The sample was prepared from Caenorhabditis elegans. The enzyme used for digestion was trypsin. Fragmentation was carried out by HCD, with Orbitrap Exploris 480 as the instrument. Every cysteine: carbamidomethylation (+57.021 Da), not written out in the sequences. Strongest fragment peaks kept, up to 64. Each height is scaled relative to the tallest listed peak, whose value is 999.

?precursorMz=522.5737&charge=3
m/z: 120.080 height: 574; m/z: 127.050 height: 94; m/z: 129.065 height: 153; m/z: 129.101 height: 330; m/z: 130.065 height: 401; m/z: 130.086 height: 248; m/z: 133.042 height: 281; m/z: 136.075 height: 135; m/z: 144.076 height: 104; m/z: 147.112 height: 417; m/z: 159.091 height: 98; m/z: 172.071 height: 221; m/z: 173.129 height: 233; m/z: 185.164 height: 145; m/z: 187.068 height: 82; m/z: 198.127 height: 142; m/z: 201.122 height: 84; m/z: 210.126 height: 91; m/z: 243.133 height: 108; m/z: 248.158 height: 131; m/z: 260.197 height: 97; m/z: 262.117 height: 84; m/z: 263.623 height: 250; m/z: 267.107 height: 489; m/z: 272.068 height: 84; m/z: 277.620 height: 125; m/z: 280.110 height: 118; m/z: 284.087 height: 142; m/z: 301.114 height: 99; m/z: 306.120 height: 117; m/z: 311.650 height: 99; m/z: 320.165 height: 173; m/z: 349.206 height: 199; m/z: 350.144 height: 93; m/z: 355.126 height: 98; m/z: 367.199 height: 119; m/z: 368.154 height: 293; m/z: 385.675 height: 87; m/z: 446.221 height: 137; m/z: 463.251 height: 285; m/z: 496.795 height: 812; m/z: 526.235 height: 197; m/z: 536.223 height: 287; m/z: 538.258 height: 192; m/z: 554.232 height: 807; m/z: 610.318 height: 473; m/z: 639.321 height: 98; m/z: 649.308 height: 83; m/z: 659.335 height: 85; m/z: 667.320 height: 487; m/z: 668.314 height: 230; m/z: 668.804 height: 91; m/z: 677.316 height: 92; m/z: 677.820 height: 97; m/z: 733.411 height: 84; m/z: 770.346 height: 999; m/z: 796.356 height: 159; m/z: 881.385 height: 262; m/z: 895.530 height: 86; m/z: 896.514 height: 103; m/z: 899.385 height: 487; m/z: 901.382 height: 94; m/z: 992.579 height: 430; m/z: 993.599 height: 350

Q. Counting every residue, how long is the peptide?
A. The peptide is 12 residues long.

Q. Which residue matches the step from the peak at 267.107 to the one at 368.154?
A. With a residue mass of 101.048, threonine (T) matches the gap of 101.047.

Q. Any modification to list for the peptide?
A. None.

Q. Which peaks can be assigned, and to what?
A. [(120.080, "imm F"), (129.101, "y1-H2O"), (130.086, "y1-NH3"), (133.042, "imm C(cam)"), (147.112, "y1"), (159.091, "imm W"), (243.133, "internal-LE"), (248.158, "y2"), (262.117, "internal-FN"), (267.107, "b2"), (277.620, "b4++"), (349.206, "y3"), (350.144, "b3-H2O"), (368.154, "b3"), (385.675, "y6++"), (446.221, "y4-NH3"), (463.251, "y4"), (526.235, "a4"), (536.223, "b4-H2O"), (554.232, "b4"), (610.318, "y5"), (639.321, "a5"), (649.308, "b5-H2O"), (667.320, "b5"), (770.346, "y6"), (796.356, "b6"), (881.385, "y7-H2O"), (899.385, "y7")]

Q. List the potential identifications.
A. HETWLECFNTTK [99%]

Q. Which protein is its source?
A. Uncharacterized protein T05H10.4 (T05H10.4, Q09348), residues 155 to 166; number of other genes with the same peptide: 1.

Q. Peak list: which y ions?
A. y1, y2, y3, y4, y5, y6 and y7.